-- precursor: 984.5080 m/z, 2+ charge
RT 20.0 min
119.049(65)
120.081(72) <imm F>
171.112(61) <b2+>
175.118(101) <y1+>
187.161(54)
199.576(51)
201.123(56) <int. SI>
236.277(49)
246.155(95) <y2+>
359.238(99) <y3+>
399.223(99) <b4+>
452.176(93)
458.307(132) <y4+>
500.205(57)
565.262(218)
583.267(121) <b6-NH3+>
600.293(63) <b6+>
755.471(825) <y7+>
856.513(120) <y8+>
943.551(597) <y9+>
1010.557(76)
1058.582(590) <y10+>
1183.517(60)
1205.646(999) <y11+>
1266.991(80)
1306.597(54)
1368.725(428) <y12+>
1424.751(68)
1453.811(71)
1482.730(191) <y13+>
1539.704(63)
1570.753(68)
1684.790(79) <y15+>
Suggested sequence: LGLDSNYFDSTPSIVIAR
How sure: 99%
Modifications: none; Share of listed intensity explained: 81%; Source protein: Glutamate dehydrogenase 2 (glud2, Q54VI3); Protein positions: 71-88; Protein's organism: Dictyostelium discoideum; Precursor neutral mass: 1967.001 Da; Order not shown by the fragments: L1-G2, P12-I14

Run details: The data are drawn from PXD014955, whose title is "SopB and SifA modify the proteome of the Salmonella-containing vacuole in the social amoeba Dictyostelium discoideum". Organisms in this study: Dictyostelium discoideum and Salmonella enterica subsp. enterica serovar Typhimurium str. 14028S. Recorded for this sample: fraction: gel slice 4. Proteins were subjected to digestion with trypsin. Acquisition: HCD on Q Exactive.